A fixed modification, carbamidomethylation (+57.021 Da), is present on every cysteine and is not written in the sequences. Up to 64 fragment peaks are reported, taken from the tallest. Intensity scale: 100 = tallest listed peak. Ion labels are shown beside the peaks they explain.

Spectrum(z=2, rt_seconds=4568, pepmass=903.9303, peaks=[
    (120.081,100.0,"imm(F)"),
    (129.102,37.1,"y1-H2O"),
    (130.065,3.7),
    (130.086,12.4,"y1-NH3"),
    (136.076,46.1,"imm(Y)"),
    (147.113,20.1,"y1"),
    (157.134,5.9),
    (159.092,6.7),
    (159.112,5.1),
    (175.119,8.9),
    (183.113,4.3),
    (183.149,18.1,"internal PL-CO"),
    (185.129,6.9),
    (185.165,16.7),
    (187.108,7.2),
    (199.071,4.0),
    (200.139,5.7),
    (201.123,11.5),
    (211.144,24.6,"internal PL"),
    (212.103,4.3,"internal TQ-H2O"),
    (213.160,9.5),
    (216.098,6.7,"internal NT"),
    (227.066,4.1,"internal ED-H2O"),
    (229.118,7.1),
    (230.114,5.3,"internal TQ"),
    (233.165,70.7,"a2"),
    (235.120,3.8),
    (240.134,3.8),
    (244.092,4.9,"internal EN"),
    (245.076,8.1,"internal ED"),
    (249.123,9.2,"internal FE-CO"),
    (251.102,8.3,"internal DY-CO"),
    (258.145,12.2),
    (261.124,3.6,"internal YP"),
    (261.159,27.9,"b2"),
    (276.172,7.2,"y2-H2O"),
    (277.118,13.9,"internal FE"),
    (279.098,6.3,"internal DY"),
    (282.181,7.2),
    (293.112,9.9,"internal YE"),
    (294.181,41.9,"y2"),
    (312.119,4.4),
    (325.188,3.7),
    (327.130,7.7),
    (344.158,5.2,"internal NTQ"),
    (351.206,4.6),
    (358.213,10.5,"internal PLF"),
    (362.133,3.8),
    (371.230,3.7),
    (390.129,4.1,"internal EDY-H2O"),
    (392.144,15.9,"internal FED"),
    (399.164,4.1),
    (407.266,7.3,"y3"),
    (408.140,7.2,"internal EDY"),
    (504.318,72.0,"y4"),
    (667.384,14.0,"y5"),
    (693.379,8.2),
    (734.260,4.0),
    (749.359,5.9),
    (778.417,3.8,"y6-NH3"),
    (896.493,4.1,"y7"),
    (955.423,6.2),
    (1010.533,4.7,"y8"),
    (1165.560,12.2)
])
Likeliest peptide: LFEDYENTQYPLFK (confidence 99%)
Molecular formula: C86H119N17O26 | Theoretical neutral mass: 1805.8512 Da | Share of listed intensity explained: 76% | Bond coverage: 8 of 13 | Source protein: Lipoprotein, putative (TDE_0421, Q73QM2) | Observed mass: 1805.846 Da

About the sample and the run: Sample source (organism): Treponema denticola ATCC 35405. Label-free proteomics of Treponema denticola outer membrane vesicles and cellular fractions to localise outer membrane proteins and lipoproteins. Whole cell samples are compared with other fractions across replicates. Sample details: strain: ATCC 35405. For digestion, trypsin was used. Acquisition instrument: Q Exactive.